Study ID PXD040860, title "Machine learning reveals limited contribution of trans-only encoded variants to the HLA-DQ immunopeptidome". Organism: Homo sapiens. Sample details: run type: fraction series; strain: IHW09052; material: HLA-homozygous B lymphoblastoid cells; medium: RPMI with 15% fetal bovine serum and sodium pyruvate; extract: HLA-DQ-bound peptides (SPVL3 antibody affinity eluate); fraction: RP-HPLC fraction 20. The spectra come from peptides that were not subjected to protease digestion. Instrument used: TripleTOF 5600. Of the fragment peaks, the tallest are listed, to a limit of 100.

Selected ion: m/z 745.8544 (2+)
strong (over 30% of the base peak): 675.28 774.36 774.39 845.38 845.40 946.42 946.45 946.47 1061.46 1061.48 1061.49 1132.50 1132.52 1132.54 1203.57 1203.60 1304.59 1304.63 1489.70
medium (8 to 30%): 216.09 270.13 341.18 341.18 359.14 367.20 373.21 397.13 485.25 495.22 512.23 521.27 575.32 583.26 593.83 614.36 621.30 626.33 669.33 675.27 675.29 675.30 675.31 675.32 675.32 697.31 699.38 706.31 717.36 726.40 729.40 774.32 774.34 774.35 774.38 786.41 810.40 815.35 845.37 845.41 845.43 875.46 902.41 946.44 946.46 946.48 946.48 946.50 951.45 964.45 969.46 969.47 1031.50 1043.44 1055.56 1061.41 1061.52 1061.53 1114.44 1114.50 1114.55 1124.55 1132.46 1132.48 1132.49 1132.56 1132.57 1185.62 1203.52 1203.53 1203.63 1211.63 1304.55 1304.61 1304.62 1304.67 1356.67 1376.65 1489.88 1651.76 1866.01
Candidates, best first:
* SVTAADTAVYYCAR - 99%
PTMs: none | Monoisotopic mass: 1489.6871 Da | Precursor mass error: +4.8 ppm | Backbone bonds with an ion: 9 of 13 | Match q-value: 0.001 | Observed mass: 1489.694 Da | Stretches of unproven order: S1-V2, Y11-R14
Labelled peaks: 512.23 is y4 | 675.29 is y5 | 774.36 is y6 | 845.40 is y7 | 946.44 is y8 | 1061.48 is y9 | 1132.50 is y10 | 1203.53 is y11 | 1304.59 is y12 | 1114.50 is y10-H2O | 341.18 is b4-H2O